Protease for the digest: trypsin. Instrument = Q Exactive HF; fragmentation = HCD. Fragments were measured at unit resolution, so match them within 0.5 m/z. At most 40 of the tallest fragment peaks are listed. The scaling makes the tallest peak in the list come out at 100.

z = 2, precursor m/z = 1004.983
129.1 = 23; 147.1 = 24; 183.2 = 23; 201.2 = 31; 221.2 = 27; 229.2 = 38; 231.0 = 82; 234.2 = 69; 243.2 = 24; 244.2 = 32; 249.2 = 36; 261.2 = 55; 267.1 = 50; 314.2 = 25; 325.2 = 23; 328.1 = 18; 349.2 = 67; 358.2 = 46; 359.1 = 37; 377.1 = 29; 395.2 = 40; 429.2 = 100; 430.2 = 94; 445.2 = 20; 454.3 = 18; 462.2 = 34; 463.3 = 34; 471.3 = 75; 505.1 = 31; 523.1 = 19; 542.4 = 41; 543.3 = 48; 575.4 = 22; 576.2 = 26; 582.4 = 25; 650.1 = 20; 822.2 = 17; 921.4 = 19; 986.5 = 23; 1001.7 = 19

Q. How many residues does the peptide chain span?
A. It has 17 residues.

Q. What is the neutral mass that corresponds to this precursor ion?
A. 2007.951 Da; that is (m/z − 1.00728) times 2.

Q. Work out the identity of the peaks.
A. 471.3 = y4+ | 261.2 = y2+ | 267.1 = b2+ | 395.2 = b3+ | 249.2 = b2-H2O+ | 505.1 = b4-H2O+ | 377.1 = b3-H2O+ | 576.2 = b5-H2O+ | 582.4 = y5-H2O+ | 147.1 = y1+ | 243.2 = y2-H2O+ | 129.1 = y1-H2O+ | 575.4 = b10++ | 921.4 = b8+ | 523.1 = b4+ | 454.3 = y4-NH3+ | 822.2 = b7+

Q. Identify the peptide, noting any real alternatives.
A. EHQQALDVLDMEEPINK
Assignment confidence: high

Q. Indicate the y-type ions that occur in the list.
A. y1, y2 and y4.

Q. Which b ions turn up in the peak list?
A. b2, b3, b4, b7, b8 and b10.

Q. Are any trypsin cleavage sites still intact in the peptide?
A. Zero missed sites.

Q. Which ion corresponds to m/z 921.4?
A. The peak at m/z 921.4 is b8+: the first 8 residues (EHQQALDV), charge 1+.